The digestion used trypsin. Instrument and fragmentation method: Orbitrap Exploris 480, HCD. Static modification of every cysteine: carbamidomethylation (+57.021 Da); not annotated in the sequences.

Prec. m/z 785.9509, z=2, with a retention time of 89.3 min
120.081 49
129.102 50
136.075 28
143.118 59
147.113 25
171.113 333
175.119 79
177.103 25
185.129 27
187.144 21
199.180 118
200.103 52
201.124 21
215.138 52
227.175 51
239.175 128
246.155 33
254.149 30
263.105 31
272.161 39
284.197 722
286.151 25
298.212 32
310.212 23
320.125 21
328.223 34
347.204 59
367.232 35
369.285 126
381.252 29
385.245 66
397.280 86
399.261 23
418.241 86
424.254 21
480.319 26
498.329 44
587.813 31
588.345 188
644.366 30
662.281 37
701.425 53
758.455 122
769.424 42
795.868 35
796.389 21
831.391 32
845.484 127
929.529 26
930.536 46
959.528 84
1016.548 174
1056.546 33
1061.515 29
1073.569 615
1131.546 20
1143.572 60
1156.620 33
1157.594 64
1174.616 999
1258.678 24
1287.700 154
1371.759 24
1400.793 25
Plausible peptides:
* VALITGGNSGIGLATAR (prob. 0.99)
Modifications: none
Formula: C67H119N21O22
Theoretical neutral mass: 1569.8839 Da
Precursor mass error: +2.2 ppm
Cleavages seen: 14 of 16
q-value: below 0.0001
Order not shown by the fragments: V1-A2, G12-L13
Marked peaks: 175.119 (y1); 246.155 (y2); 347.204 (y3); 418.241 (y4); 588.345 (y6); 701.425 (y7); 758.455 (y8); 845.484 (y9); 959.528 (y10); 1016.548 (y11); 1073.569 (y12); 1174.616 (y13); 587.813 (y13++); 1287.700 (y14); 1400.793 (y15); 171.113 (b2); 284.197 (b3); 397.280 (b4); 498.329 (b5); 1056.546 (y12-NH3); 1157.594 (y13-NH3); 480.319 (b5-H2O); 143.118 (a2); 369.285 (a4); 185.129 (AL internal); 187.144 (IT-CO internal); 199.180 (LI-CO internal); 215.138 (IT internal); 227.175 (LI internal); 254.149 (ITG-H2O internal); 272.161 (ITG internal); 298.212 (ALI internal); 310.212 (LIT-H2O internal); 328.223 (LIT internal); 385.245 (LITG internal); 399.261 (ALIT internal)